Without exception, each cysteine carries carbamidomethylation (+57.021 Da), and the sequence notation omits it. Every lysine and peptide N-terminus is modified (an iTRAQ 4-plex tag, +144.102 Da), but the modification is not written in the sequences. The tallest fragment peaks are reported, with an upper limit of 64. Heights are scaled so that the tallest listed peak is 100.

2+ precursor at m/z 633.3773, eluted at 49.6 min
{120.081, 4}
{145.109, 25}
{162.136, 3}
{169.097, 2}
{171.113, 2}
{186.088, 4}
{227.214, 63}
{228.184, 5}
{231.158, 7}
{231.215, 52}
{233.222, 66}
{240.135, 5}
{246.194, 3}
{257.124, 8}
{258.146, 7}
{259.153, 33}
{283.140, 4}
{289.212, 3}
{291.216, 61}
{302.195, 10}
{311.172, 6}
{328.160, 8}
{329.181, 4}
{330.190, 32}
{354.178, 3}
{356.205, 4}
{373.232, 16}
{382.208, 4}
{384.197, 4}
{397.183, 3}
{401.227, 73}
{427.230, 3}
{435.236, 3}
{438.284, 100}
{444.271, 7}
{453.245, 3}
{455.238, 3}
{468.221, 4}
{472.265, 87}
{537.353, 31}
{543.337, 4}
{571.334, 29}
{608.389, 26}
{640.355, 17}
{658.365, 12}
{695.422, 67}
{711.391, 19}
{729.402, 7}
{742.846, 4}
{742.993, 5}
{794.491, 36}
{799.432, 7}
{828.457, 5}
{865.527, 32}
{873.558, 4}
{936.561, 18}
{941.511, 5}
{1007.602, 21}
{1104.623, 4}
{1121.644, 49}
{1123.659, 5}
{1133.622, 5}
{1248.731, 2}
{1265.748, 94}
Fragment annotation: 120.081 [F immonium]; 145.109 [intact tag]; 171.113 [int(AV)]; 231.158 [a1]; 240.135 [int(AVS-H2O)]; 258.146 [int(AVS)]; 259.153 [b1]; 291.216 [y1]; 302.195 [a2]; 329.181 [int(AAVS)]; 330.190 [b2]; 373.232 [a3]; 384.197 [b3-NH3]; 401.227 [b3]; 438.284 [y2]; 444.271 [a4]; 455.238 [b4-NH3]; 472.265 [b4]; 537.353 [y3]; 543.337 [a5]; 571.334 [b5]; 608.389 [y4]; 640.355 [b6-H2O]; 658.365 [b6]; 695.422 [y5]; 711.391 [b7-H2O]; 729.402 [b7]; 794.491 [y6]; 865.527 [y7]; 936.561 [y8]; 1007.602 [y9]; 1265.748 [parent]
Possible sequences:
  NAAAVSAVFK (99%)
Calculated monoisotopic mass: 1264.7383 Da
Observed mass: 1264.740 Da

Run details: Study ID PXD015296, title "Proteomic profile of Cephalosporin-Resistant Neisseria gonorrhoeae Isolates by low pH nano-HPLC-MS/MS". The sample was prepared from Neisseria gonorrhoeae. Experimental condition: material: cells; medium: GC agar; time: 20 h growth; extract: whole-cell lysate, tryptic peptides; itraq channels: reference strain ATCC 49226 (114) and three cephalosporin-resistant clinical isolates (115, 116, 117). For digestion, trypsin was used. For these measurements the instrument was Q Exactive.